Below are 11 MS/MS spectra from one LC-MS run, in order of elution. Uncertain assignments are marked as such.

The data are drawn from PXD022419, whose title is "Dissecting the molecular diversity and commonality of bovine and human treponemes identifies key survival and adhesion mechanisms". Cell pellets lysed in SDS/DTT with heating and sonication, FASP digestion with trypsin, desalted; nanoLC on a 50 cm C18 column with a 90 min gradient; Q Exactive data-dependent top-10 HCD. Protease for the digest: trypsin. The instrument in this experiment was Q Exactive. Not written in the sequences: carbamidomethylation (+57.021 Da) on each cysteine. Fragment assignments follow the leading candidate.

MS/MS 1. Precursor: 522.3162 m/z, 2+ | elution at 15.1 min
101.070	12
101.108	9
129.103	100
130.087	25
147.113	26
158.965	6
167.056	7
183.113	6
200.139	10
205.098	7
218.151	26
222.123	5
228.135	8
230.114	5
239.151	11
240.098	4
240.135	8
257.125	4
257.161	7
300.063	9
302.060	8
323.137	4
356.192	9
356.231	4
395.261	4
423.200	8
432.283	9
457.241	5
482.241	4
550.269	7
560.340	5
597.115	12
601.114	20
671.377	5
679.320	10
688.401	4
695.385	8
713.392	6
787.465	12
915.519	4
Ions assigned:
mz,ion
147.11,y1 +K
218.15,y2 +A
432.28,y4 +TI
560.34,y5 +Q
688.40,y6 +Q
787.47,y7 +V
915.52,y8 +Q
257.16,b2 +KQ
356.23,b3 +V
713.39,b6 +QQT
129.10,y1-H2O
130.09,y1-NH3
200.14,y2-H2O
671.38,y6-NH3
239.15,b2-H2O
240.14,b2-NH3
695.39,b6-H2O
101.11,a1
356.19,int QVQ
457.24,int VQQT
101.07,imm. Q
Top candidate: KQVQQTIAK
Confidence: confident
Next best: none

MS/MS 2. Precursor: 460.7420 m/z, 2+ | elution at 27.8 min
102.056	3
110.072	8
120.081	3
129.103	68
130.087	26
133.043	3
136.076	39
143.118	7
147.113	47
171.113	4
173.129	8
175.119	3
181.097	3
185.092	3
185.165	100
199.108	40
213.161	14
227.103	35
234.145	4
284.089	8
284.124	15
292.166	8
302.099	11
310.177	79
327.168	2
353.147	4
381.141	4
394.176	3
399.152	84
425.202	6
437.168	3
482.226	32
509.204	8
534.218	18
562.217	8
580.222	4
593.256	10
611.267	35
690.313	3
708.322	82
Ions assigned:
mz,ion
147.11,y1 +K
310.18,y2 +Y
425.20,y3 +D
482.23,y4 +G
611.27,y5 +E
708.32,y6 +P
213.16,b2 +VL
129.10,y1-H2O
130.09,y1-NH3
292.17,y2-H2O
593.26,y5-H2O
690.31,y6-H2O
185.17,a2
199.11,int PE-CO
227.10,int PE
284.09,int EGD-H2O
284.12,int PEG
302.10,int EGD
399.15,int PEGD
562.22,int PEGDY
102.06,imm. E
136.08,imm. Y
Top candidate: VLPEGDYK
Confidence: confident
Next best: none

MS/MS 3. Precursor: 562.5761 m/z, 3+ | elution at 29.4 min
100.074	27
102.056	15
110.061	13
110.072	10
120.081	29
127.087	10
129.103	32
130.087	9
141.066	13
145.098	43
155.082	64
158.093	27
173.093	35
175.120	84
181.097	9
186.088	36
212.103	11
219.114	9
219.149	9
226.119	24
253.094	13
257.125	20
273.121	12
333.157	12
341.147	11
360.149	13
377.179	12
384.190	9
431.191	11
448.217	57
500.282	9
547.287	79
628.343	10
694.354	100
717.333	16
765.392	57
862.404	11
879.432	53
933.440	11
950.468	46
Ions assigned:
mz,ion
175.12,y1 +R
253.09,b2 +DH
158.09,y1-NH3
500.28,y4-CH4SO
628.34,y5-CH4SO
102.06,imm. E
110.07,imm. H
Top candidate: DHPEAEDEAQEM[Oxidation]LR
Confidence: tentative
Next best: none

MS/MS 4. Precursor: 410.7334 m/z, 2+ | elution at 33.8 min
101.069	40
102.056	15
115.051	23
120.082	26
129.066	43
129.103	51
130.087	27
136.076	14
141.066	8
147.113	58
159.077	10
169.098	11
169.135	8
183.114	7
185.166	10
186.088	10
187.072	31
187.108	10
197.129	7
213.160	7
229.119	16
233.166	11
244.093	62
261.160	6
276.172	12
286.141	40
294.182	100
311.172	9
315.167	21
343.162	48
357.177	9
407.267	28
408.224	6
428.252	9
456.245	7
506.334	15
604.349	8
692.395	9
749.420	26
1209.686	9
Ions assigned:
mz,ion
147.11,y1 +K
294.18,y2 +F
407.27,y3 +I
506.33,y4 +V
692.40,y6 +GE
749.42,y7 +G
129.07,b2 +AG
186.09,b3 +G
129.10,y1-H2O
130.09,y1-NH3
276.17,y2-H2O
244.09,int GGE
286.14,int GEV
343.16,int GGEV
102.06,imm. E
120.08,imm. F
Top candidate: AGGEVIFK
Confidence: confident
Next best: none

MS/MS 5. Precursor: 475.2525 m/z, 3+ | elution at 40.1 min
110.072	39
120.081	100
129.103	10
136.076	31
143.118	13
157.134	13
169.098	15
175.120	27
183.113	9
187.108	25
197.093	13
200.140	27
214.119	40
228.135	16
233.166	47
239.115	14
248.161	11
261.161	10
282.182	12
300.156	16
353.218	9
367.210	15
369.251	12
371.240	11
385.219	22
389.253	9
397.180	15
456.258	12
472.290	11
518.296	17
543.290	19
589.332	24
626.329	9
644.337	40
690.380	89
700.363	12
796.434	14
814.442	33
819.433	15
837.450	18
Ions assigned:
mz,ion
175.12,y1 +R
371.24,y3 +PV
472.29,y4 +T
228.14,y4-NH3^2+
157.13,a2
136.08,imm. Y
Top candidate: IANNYNYVTPVR
Confidence: fairly confident
Next best: none

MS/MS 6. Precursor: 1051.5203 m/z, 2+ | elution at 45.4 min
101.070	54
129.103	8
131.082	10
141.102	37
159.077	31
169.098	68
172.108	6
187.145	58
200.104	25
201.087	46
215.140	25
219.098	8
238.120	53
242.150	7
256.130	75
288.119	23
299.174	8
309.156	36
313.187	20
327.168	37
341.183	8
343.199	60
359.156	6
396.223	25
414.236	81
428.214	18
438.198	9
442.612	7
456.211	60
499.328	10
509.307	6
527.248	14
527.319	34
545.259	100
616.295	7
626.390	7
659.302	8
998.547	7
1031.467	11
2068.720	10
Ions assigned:
mz,ion
219.10,y2 +EA
215.14,b2 +TL
343.20,b3 +Q
414.24,b4 +A
527.32,b5 +I
626.39,b6 +V
998.55,b9 +DKE
201.09,y2-H2O
396.22,b4-H2O
509.31,b5-H2O
187.15,a2
499.33,a5
238.12,int PAS-H2O
256.13,int PAS
313.19,int LQA
327.17,int APAS
101.07,imm. Q
Top candidate: TLQAIVDKEGGASDAAPASTEA
Confidence: fairly confident
Next best: none

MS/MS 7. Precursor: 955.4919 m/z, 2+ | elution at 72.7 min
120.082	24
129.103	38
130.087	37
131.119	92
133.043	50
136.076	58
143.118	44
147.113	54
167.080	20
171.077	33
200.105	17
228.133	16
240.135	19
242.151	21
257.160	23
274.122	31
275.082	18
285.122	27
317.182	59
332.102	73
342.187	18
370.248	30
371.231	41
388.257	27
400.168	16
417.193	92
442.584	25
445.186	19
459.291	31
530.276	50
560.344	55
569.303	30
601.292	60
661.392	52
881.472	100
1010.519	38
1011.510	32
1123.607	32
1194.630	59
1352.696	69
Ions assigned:
mz,ion
147.11,y1 +K
388.26,y3 +QL
459.29,y4 +A
560.34,y5 +T
661.39,y6 +T
881.47,y8 +GY
1010.52,y9 +E
1123.61,y10 +L
1194.63,y11 +A
1352.70,y13 +GT
274.12,b2 +LC
445.19,b5 +GGG
129.10,y1-H2O
130.09,y1-NH3
370.25,y3-H2O
371.23,y3-NH3
1011.51,b11-H2O
417.19,a5
200.11,int AQ
228.13,int GGL
242.15,int QL
275.08,int CGG
332.10,int CGGG
133.04,imm. C(cam)
136.08,imm. Y
Top candidate: LCGGGLGTALEGYTTAQLK
Confidence: confident
Next best: none

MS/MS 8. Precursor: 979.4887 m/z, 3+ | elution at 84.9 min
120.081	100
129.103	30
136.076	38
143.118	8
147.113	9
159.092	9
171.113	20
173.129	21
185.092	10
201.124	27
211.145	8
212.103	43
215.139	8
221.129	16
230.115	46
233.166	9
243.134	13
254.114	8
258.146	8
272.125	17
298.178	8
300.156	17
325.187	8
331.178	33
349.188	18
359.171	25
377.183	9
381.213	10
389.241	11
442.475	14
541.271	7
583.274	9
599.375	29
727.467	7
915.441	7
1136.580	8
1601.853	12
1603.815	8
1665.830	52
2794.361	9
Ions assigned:
mz,ion
147.11,y1 +K
389.24,y3 +IE
599.38,y5 +PI
727.47,y6 +K
1136.58,y9 +DFM[Oxidation]
1665.83,y14
230.12,b3 +AGT
377.18,b4 +F
129.10,y1-H2O
258.15,y2-H2O
212.10,b3-H2O
359.17,b4-H2O
349.19,a4
173.13,int IS-CO
201.12,int IS
211.15,int PI
215.14,int LE-CO
243.13,int LE
300.16,int PTT
120.08,imm. F
136.08,imm. Y
Top candidate: AGTFISLESTTYPTTTEDFM[Oxidation]KPIIEK
Confidence: fairly confident
Next best: none

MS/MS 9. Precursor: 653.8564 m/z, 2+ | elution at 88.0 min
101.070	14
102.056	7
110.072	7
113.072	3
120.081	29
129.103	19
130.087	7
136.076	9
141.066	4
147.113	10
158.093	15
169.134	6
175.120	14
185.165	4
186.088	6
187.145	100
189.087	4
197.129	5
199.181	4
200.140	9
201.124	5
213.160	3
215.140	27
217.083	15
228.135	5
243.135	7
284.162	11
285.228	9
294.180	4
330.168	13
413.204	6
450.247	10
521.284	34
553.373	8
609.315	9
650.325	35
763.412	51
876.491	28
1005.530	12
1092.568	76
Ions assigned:
mz,ion
175.12,y1 +R
450.25,y4 +GAF
521.28,y5 +A
650.33,y6 +E
763.41,y7 +L
876.49,y8 +L
1005.53,y9 +E
1092.57,y10 +S
215.14,b2 +TL
158.09,y1-NH3
197.13,b2-H2O
284.16,b3-H2O
413.20,b4-H2O
187.15,a2
189.09,int SE-CO
201.12,int LS
217.08,int SE
243.14,int EL
330.17,int LSE
102.06,imm. E
120.08,imm. F
Top candidate: TLSELLEAGAFR
Confidence: confident
Next best: none

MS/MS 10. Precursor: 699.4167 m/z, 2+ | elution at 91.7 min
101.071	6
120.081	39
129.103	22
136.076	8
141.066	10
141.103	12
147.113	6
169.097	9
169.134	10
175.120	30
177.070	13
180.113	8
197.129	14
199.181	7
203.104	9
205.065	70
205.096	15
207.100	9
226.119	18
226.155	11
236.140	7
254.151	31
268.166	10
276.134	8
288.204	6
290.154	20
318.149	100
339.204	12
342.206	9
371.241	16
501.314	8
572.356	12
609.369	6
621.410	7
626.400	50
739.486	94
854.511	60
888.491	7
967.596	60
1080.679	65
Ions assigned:
mz,ion
175.12,y1 +R
288.20,y2 +L
626.40,y6
739.49,y7 +L
854.51,y8 +D
967.60,y9 +L
1080.68,y10 +L
205.07,b2 +M[Oxidation]G
318.15,b3 +L
609.37,y6-NH3
141.07,b2-CH4SO
254.15,b3-CH4SO
177.07,a2
290.15,a3
169.13,int PV-CO
197.13,int PV
268.17,int PVA
339.20,int PVAA
342.21,int LLD
Top candidate: M[Oxidation]GLLLDLPVAALR
Confidence: confident
Next best: none

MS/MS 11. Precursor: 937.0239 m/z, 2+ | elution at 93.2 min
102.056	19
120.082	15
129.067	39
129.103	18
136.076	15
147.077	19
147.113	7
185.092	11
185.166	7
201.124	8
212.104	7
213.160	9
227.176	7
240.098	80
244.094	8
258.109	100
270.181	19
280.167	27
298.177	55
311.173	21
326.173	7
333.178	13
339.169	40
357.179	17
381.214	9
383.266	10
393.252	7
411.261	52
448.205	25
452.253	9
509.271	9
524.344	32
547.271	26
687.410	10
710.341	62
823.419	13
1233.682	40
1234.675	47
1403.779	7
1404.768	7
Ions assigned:
mz,ion
147.11,y1 +K
333.18,y3 +GE
448.21,y4 +D
547.27,y5 +V
710.34,y6 +Y
823.42,y7 +I
1233.68,y11
1403.78,y13 +GL
258.11,b2 +EQ
357.18,b3 +V
129.10,y1-H2O
240.10,b2-H2O
339.17,b3-H2O
452.25,b4-H2O
509.27,b5-H2O
102.06,a1
185.09,int PS
185.17,int VL-CO
201.12,int SI
213.16,int VL
227.18,int IL
270.18,int VLG
280.17,int LPS-H2O
298.18,int LPS
383.27,int VLGL
411.26,int LPSI
524.34,int PSILI
687.41,int PSILIY
136.08,imm. Y
1234.68,y11 iso1
Top candidate: EQVLGLPSILIYVDGEK
Confidence: confident
Next best: none